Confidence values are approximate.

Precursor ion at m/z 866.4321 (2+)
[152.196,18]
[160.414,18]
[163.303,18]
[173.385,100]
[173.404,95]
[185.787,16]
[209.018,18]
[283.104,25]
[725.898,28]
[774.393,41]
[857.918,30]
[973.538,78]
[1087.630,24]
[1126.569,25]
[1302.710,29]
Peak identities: 774.393 y6+, 973.538 y8+, 1302.710 y11+, 283.104 b3+, 857.918 parent-NH3++
Likeliest peptide: [Gln->pyro-Glu]-QNGFTDIAKEVIEER (90%)
Formula: C75H118N20O27
Error: +1.2 ppm
Share of listed intensity explained: 36%
Backbone bonds with an ion: 4 of 14
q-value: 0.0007
Source protein: 3-hydroxybutyryl-CoA dehydrogenase (fadB23, A0A0D8FX34)
Taxon: Ferrimicrobium acidiphilum

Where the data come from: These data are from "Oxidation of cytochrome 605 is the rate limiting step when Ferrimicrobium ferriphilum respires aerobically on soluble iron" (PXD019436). The sample was taken from Ferrimicrobium acidiphilum DSM 19497. The sample: run type: fraction series; strain: DSM 19497; material: cells; fraction: basic reverse phase fraction 08. Peptides were produced with trypsin as the protease. Instrument used: Orbitrap Fusion. Fragmentation used: HCD.